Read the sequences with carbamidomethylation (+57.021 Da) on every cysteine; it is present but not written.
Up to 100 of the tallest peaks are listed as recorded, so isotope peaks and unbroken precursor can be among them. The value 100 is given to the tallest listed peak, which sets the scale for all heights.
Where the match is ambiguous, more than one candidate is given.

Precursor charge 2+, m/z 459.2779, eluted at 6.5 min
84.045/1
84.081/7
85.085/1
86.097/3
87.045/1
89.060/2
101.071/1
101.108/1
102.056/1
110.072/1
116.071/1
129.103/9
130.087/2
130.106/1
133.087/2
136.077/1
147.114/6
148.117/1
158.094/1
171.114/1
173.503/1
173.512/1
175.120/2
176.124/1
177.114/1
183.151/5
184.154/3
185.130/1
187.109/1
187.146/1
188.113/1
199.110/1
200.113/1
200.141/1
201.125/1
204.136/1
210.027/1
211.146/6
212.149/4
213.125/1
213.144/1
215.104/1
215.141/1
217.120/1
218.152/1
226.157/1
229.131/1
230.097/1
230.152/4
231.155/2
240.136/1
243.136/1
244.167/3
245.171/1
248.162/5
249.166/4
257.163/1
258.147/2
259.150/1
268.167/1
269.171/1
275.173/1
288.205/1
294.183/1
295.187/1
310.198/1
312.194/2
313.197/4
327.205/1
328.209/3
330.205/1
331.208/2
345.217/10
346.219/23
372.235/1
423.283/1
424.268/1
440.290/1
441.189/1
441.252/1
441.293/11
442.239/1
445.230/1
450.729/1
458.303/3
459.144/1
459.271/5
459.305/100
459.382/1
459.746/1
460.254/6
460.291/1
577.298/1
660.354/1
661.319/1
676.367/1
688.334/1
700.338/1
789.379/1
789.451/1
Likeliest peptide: KLTAATNAK (80%) or something else (20%)
What each peak is: imm K-NH3 at 84.081, imm K-NH3 iso1 at 85.085, imm L/I at 86.097, a1 at 101.108, y1-H2O at 129.103, y1-NH3 at 130.087, y1-H2O iso1 at 130.106, y1 at 147.114, y1 iso1 at 148.117, y2-H2O at 200.141, y2-NH3 at 201.125, y2 at 218.152, y7 at 676.367, y8 at 789.451

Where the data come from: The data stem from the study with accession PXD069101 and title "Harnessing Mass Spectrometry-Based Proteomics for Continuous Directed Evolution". The sample originates from Saccharomyces cerevisiae. Yeast OrthoRep populations carrying the Arabidopsis methionine synthases AtMS1 or AtMS2 were continuously evolved under rising selenomethionine in methionine-free medium. Label-free untargeted proteomics compared evolved with unevolved (starter) populations of each enzyme to assess target enzyme abundance and host methionine metabolic adaptation. Conditions of this sample: method: nano C18 LC, Orbitrap Fusion DDA, label-free. Proteins were digested with trypsin. Fragmentation mode: HCD.